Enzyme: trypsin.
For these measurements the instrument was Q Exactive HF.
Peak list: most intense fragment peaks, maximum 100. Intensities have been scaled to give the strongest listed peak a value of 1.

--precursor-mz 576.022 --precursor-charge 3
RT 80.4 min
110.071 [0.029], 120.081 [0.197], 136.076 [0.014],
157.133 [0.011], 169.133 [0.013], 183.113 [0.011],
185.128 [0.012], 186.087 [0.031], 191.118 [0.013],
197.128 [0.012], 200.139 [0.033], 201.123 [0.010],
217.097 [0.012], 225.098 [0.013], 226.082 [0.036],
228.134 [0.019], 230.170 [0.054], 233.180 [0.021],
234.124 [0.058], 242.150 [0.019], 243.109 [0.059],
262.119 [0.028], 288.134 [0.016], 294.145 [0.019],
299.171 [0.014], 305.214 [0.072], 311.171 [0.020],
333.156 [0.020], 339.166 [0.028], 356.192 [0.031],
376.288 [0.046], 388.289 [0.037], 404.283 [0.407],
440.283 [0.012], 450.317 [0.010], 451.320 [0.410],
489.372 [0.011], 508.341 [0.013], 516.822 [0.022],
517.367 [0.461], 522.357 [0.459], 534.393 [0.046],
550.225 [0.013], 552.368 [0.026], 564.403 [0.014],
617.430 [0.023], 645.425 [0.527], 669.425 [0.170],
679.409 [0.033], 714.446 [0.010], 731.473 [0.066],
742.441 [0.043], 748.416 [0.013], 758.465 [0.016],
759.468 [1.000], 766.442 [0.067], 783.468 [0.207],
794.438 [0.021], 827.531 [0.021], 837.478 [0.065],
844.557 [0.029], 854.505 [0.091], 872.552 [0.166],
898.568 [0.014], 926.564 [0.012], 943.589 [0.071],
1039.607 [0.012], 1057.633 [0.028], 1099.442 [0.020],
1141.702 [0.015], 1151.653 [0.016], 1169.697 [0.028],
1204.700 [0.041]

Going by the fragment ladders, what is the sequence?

Precursor: m/z 576.022; charge: 3+; neutral mass: 1725.044 Da.

y ladder, read from the C-terminal end, beginning with water plus a proton (19.018):
y1 451.320: +432.302 = K(+304.21)
y2 522.357: +71.037 = A
y3 669.425: +147.068 = F
y4 783.468: +114.043 = N
y5 854.505: +71.037 = A
The last y ion falls 871.55 short of MH+, which corresponds to a gap of unknown composition

Reading from the N-terminal end, the b series starts at a proton (1.007):
b1 404.283: +403.276 = V with the terminal +304.21
b2 517.367: +113.084 = L/I
b3 645.425: +128.058 = Q
b4 759.468: +114.043 = N
b5 872.552: +113.084 = L/I
b6 943.589: +71.037 = A
b7 1057.633: +114.044 = N
b8 1204.700: +147.067 = F
MH+ less water exceeds the last b ion by 503.34, corresponding to perhaps A + K(+304.21) (order unknown)

Peptide: [+304.2071]-VIQNLANFAK[+304.2071] | calculated mass: 1725.043 Da. Caveat: nothing in these steps tells L from I.

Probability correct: 0.99
What each peak is: 451.32 = y1 | 522.36 = y2 | 669.43 = y3 | 783.47 = y4 | 854.51 = y5 | 404.28 = b1 | 517.37 = b2 | 645.43 = b3 | 759.47 = b4 | 872.55 = b5 | 943.59 = b6 | 1057.63 = b7 | 1204.70 = b8 | 766.44 = y4-NH3 | 837.48 = y5-NH3 | 742.44 = b4-NH3 | 926.56 = b6-NH3 | 376.29 = a1 | 489.37 = a2 | 617.43 = a3 | 731.47 = a4 | 844.56 = a5 | 157.13 = int. LA-CO | 185.13 = int. LA | 186.09 = int. AN | 200.14 = int. NL-CO | 228.13 = int. NL | 234.12 = int. NF-CO | 242.15 = int. IQ | 243.11 = int. QN | 262.12 = int. NF | 299.17 = int. NLA | 333.16 = int. ANF | 356.19 = int. IQN | 120.08 = immonium F | 305.21 = tag ion